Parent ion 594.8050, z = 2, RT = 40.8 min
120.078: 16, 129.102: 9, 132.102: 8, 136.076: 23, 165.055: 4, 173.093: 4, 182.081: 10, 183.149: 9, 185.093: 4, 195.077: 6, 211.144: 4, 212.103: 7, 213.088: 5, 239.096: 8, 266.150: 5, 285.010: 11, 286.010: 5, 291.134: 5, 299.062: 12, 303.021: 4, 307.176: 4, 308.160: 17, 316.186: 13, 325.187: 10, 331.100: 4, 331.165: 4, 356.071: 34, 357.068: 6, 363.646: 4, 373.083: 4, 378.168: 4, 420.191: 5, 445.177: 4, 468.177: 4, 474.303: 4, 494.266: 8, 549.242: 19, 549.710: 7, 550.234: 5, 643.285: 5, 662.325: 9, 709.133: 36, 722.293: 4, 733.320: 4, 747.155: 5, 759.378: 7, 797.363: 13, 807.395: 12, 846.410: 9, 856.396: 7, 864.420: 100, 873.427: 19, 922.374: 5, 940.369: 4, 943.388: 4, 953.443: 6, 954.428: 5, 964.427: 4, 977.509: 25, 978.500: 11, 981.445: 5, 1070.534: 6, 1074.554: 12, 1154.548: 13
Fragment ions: 132.102 -> y1, 136.076 -> Y immonium, 183.149 -> internal PI-CO, 185.093 -> internal PS, 195.077 -> b2-NH3, 211.144 -> internal PI, 212.103 -> b2, 213.088 -> internal DP, 307.176 -> b3-H2O, 308.160 -> b3-NH3, 316.186 -> y3, 325.187 -> b3, 807.395 -> y7, 846.410 -> y8-H2O, 856.396 -> b8-NH3, 864.420 -> y8, 873.427 -> b8, 953.443 -> b9-NH3, 977.509 -> y9, 1074.554 -> y10
Candidate: NPIGGRYDPSL
Confidence: 0.99
Chemical formula: C52H81N15O17; Precursor mass error: +1.6 ppm; Matched intensity: 46%; Backbone bonds with an ion: 6 of 10; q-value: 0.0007; Precursor neutral mass: 1187.595 Da

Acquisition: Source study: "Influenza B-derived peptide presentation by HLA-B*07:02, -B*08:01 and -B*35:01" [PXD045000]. The material is from Homo sapiens. Experimental condition: strain: C1R.B*35:01; material: B-lymphoblastoid cells; genotype: transfected with HLA-B*35:01; treatment: uninfected; extract: HLA class I peptides immunopurified with W6/32 antibody; fraction: pool 6. There was no protease digestion in this experiment. Instrument for these spectra: Q Exactive.